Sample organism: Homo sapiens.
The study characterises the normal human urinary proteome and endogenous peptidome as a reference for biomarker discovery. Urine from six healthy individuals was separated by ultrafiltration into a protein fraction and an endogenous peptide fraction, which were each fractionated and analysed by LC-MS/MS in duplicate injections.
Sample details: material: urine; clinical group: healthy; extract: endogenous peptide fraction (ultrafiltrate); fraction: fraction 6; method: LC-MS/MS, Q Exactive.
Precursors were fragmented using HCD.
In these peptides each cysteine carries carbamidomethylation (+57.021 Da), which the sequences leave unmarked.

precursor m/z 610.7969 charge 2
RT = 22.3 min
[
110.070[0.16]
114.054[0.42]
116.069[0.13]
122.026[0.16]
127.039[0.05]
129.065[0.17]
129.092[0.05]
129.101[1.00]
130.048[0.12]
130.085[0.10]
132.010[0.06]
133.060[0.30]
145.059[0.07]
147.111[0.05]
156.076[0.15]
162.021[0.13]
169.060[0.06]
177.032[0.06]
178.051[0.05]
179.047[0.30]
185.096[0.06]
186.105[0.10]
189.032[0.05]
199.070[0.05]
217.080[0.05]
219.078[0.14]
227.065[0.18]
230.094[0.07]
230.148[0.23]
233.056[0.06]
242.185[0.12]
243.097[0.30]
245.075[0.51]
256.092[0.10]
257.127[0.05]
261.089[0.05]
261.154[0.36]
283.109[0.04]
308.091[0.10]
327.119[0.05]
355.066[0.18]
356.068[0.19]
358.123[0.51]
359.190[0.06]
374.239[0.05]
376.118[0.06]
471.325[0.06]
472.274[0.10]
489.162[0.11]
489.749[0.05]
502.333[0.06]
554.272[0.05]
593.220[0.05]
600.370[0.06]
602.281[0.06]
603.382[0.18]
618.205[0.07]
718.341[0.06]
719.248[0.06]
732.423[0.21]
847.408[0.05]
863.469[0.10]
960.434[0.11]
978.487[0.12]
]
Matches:
- [Acetyl]-AEDMETKIKN	99%
Chemical formula: C50H85N13O20S
Theoretical neutral mass: 1219.5755 Da
Mass error: +3.1 ppm
Share of listed intensity explained: 38%
Order not fixed by the main ion series: none
Fragment annotation:
[
110.070[0.16] = ?
114.054[0.42] = b1
116.069[0.13] = ?
122.026[0.16] = ?
127.039[0.05] = ?
129.065[0.17] = ?
129.092[0.05] = ?
129.101[1.00] = ?
130.048[0.12] = ?
130.085[0.10] = ?
132.010[0.06] = ?
133.060[0.30] = y1
145.059[0.07] = ?
147.111[0.05] = ?
156.076[0.15] = ?
162.021[0.13] = ?
169.060[0.06] = ?
177.032[0.06] = ?
178.051[0.05] = ?
179.047[0.30] = ?
185.096[0.06] = ?
186.105[0.10] = ?
189.032[0.05] = ?
199.070[0.05] = ?
217.080[0.05] = ?
219.078[0.14] = ?
227.065[0.18] = ?
230.094[0.07] = ?
230.148[0.23] = ?
233.056[0.06] = ?
242.185[0.12] = ?
243.097[0.30] = b2
245.075[0.51] = ?
256.092[0.10] = ?
257.127[0.05] = ?
261.089[0.05] = ?
261.154[0.36] = y2
283.109[0.04] = ?
308.091[0.10] = ?
327.119[0.05] = ?
355.066[0.18] = ?
356.068[0.19] = ?
358.123[0.51] = b3
359.190[0.06] = int ETK
374.239[0.05] = y3
376.118[0.06] = int EDM
471.325[0.06] = int TKIK
472.274[0.10] = int ETKI
489.162[0.11] = b4
489.749[0.05] = y8^2
502.333[0.06] = y4
554.272[0.05] = y9^2
593.220[0.05] = ?
600.370[0.06] = ?
602.281[0.06] = parent-NH3^2
603.382[0.18] = y5
618.205[0.07] = b5
718.341[0.06] = ?
719.248[0.06] = b6
732.423[0.21] = y6
847.408[0.05] = ?
863.469[0.10] = y7
960.434[0.11] = b8
978.487[0.12] = y8
]